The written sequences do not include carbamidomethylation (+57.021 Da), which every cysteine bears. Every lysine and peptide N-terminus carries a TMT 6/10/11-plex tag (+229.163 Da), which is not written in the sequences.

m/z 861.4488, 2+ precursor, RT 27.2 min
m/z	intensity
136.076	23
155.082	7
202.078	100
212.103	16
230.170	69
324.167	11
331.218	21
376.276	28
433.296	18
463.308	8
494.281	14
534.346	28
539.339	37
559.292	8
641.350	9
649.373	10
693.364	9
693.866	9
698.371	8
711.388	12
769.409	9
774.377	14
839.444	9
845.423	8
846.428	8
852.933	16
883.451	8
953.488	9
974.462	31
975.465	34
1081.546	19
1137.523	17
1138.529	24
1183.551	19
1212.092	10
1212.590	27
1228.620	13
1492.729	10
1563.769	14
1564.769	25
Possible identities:
- TYFGANQGDYK: firm
PTMs: only the fixed ones | Molecular formula: C73[13C]8H118N16[15N]2O23 | Calculated monoisotopic mass: 1720.8826 Da | Error: +0.2 ppm | Share of listed intensity explained: 42% | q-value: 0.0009 | Observed mass: 1720.883 Da | Termini: one end was not made by the enzyme | Stretches of unproven order: G8-D9
Peaks accounted for:
376.276  y1
539.339  y2
711.388  y4
839.444  y5
953.488  y6
1081.546  y8
1228.620  y9
331.218  b1
494.281  b2
641.350  b3
698.371  b4
769.409  b5
883.451  b6
1183.551  b9
852.933  parent-17^2
136.076  imm. Y
230.170  cleaved tag

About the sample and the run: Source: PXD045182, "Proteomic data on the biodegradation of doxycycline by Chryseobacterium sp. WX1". Sample origin: Chryseobacterium sp. P567. Sample details: strain: WX1; material: cells; time: 24 h; medium: doxycycline degradation medium. Peptides were produced with trypsin as the protease. Mass spectrometer: Orbitrap Exploris 480. Fragmentation method: HCD.